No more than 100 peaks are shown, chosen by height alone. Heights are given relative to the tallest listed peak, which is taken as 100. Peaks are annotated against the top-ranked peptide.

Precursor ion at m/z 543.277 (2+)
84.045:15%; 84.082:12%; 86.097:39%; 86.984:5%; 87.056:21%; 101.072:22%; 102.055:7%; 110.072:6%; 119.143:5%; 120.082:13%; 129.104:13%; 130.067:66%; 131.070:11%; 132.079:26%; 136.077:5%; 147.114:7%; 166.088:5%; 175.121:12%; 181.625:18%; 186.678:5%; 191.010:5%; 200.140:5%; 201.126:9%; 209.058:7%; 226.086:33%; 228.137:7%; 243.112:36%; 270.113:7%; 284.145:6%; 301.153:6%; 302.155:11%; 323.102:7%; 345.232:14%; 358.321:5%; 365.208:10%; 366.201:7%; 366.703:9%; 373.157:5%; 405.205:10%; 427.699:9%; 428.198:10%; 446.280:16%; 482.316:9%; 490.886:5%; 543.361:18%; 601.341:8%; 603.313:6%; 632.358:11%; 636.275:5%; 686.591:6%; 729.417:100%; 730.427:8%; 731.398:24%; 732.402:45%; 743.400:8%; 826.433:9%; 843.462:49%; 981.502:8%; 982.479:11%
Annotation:
m/z 84.045: Imm-Q-NH3
m/z 86.097: Imm-L/I
m/z 87.056: a1
m/z 101.072: Imm-Q
m/z 175.121: y1
m/z 226.086: b2-NH3
m/z 243.112: b2
m/z 284.145: internal PW
m/z 345.232: y3
m/z 365.208: y6(2+)
m/z 446.280: y4
m/z 632.358: y5
m/z 729.417: y6
m/z 826.433: y7-NH3
m/z 843.462: y7
Possible identities:
  NQNPWTGLR | 0.99
PTMs: none; Formula: C47H72N16O14; Explained intensity: 45%; Backbone bonds with an ion: 6 of 8; Precursor neutral mass: 1084.539 Da; Order not shown by the fragments: N1-Q2, G7-L8

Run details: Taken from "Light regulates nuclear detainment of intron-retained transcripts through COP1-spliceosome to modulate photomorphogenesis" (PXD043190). This one is from Arabidopsis thaliana. Experimental condition: genotype: DCS2 overexpression (YFP tag); treatment: immunoprecipitation bait DCS2 (YFP tag). The digestion used trypsin. The peptide ions were fragmented by HCD; the mass spectrometer was Orbitrap Fusion.